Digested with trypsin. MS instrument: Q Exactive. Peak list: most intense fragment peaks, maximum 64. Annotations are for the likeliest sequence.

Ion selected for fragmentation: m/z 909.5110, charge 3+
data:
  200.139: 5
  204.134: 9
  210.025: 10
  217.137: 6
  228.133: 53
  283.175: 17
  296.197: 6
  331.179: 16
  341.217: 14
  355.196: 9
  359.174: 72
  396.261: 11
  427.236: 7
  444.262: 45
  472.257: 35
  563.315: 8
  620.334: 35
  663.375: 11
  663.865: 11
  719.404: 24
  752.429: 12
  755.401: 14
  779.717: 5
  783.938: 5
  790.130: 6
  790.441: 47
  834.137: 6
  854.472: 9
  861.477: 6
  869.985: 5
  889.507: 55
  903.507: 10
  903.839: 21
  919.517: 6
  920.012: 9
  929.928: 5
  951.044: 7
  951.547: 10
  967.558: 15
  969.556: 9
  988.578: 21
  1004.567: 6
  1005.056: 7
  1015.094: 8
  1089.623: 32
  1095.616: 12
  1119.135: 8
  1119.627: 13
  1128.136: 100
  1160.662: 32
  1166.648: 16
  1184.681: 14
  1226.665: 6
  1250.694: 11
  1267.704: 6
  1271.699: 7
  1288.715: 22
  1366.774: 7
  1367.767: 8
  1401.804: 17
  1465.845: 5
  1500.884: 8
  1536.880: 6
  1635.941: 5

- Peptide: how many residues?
  28 residues long.

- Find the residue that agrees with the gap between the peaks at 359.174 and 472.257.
  They sit 113.083 apart, and that matches leucine or isoleucine (L/I) (residue mass 113.084).

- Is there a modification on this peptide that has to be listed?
  Modifications to report: none.

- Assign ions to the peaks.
  y_2 (204.134), y_6 (563.315), y_7 (620.334), y_8 (719.404), y_9 (790.441), y_10 (889.507), y_11 (988.578), y_12 (1089.623), y_13 (1160.662), y_14 (1288.715), y_15 (1401.804), y_16 (1500.884), y_20++ (951.044), y_21++ (1015.094), y_23++ (1128.136), y_24++ (1184.681), b_3 (228.133), b_4 (359.174), b_5 (472.257), b_12 (1226.665), b_13++ (663.375), b_15++ (783.938), b_17++ (869.985), b_18++ (919.517), b_20++ (1004.567), y_14-NH3 (1271.699), y_23-H2O++ (1119.135), y_23-NH3++ (1119.627), b_17-NH3++ (861.477), a_3 (200.139), a_4 (331.179), a_5 (444.262), prec-H2O+++ (903.507), prec-NH3+++ (903.839), internal VLQ (341.217), internal PEK (355.196), b_18++ 13C (920.012), y_20++ 13C (951.547)

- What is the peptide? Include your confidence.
  1. GGIMLPEKSQGKVLQATVVAVGSGSKGK (prob. 99%)